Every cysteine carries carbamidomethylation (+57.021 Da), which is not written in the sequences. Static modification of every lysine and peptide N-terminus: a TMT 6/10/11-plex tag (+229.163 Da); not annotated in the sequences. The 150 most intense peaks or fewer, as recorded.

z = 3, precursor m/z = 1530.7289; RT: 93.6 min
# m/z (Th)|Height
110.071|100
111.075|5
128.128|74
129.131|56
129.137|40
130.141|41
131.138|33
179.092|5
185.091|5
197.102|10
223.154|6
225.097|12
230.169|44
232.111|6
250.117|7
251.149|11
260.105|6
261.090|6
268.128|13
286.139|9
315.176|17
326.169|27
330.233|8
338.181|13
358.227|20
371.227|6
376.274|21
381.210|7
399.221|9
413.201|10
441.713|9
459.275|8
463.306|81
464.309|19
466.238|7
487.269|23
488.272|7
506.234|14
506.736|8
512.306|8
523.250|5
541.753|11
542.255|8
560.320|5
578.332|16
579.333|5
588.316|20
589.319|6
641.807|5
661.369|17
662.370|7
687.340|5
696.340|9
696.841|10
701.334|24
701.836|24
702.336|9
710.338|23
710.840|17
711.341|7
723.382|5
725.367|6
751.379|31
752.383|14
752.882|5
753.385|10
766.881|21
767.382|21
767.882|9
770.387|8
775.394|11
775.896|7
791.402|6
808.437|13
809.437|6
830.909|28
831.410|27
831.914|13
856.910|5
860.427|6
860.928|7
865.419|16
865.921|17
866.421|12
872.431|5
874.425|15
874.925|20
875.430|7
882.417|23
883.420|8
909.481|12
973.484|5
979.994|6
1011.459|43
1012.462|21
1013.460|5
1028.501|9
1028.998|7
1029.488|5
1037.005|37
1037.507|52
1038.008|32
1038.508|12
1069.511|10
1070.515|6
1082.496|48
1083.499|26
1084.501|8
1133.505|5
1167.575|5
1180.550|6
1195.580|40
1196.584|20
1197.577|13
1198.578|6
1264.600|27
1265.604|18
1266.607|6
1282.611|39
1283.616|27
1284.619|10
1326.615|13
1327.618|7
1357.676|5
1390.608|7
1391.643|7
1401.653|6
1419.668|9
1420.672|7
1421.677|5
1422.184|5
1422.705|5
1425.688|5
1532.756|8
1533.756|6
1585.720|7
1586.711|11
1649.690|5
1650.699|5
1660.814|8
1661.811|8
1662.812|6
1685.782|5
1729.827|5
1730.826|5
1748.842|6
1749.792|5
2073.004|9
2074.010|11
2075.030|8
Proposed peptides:
1. QETYMEALSHLQSPLDPSTLLEEVCVEQCTFM(ox)DSK [0.99]
Modified residues: oxidation on M32; Formula: C191[13C]8H315N45[15N]2O68S4; Mass error: -1.7 ppm; Matched intensity: 89%; Bond coverage: 22 of 34; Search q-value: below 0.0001
Ions assigned:
imm. H 110.071
imm. H iso1 111.075
reporter ion 128.128
reporter ion 129.131
reporter ion 129.137
reporter ion 130.141
reporter ion 131.138
internal-SP 185.091
internal-SH-28 197.102
y2-18(2+) 223.154
internal-SH 225.097
tag ion 230.169
internal-VC-28 232.111
internal-HL 251.149
internal-VC 260.105
internal-ME 261.090
internal-PST-18 268.128
internal-PST 286.139
internal-PLD 326.169
a1 330.233
internal-LSH 338.181
b1 358.227
y1 376.274
internal-PSTL 399.221
internal-SPLD 413.201
a2 459.275
y2 463.306
y2 iso1 464.309
internal-SHLQ 466.238
b2 487.269
b2 iso1 488.272
internal-PSTLL 512.306
a3 560.320
y3 578.332
y3 iso1 579.333
b3 588.316
b3 iso1 589.319
y4-64 661.369
y4-64 iso1 662.370
b10-18(2+) 701.334
b10-18(2+) iso1 701.836
b10-18(2+) iso2 702.336
b10(2+) 710.338
b10(2+) iso1 710.840
b10(2+) iso2 711.341
a4 723.382
y4 725.367
b4 751.379
b4 iso1 752.383
b4 iso2 753.385
b11(2+) 766.881
b11(2+) iso1 767.382
b11(2+) iso2 767.882
y5-64 808.437
y5-64 iso1 809.437
b12(2+) 830.909
b12(2+) iso1 831.410
b12(2+) iso2 831.914
b13-18(2+) 865.419
b13-18(2+) iso1 865.921
b13-18(2+) iso2 866.421
y5 872.431
b13(2+) 874.425
b13(2+) iso1 874.925
b13(2+) iso2 875.430
b5 882.417
b5 iso1 883.420
y6-64 909.481
y6 973.484
b6 1011.459
b6 iso1 1012.462
b6 iso2 1013.460
b16-17(2+) 1028.501
b16-17(2+) iso1 1028.998
b16(2+) 1037.005
b16(2+) iso1 1037.507
b16(2+) iso2 1038.008
b16(2+) iso3 1038.508
y7-64 1069.511
y7-64 iso1 1070.515
b7 1082.496
b7 iso1 1083.499
b7 iso2 1084.501
y7 1133.505
b8 1195.580
b8 iso1 1196.584
y8-64 1197.577
y8-64 iso1 1198.578
b9-18 1264.600
b9-18 iso1 1265.604
b9-18 iso2 1266.607
b9 1282.611
b9 iso1 1283.616
b9 iso2 1284.619
y9-64 1326.615
y9-64 iso1 1327.618
y9 1390.608
b10-18 1401.653
b10 1419.668
b10 iso1 1420.672
b10 iso2 1421.677
y10-64 1425.688
b11 1532.756
b11 iso1 1533.756
y11-64 1585.720
y11-64 iso1 1586.711
b12 1660.814
b12 iso1 1661.811
b12 iso2 1662.812
b13-18 1729.827
b13-18 iso1 1730.826
b16 2073.004
b16 iso1 2074.010
b16 iso2 2075.030

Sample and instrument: The sample analysed here came from Mus musculus. Enzyme: trypsin. Instrument and fragmentation method: Q Exactive Plus, HCD.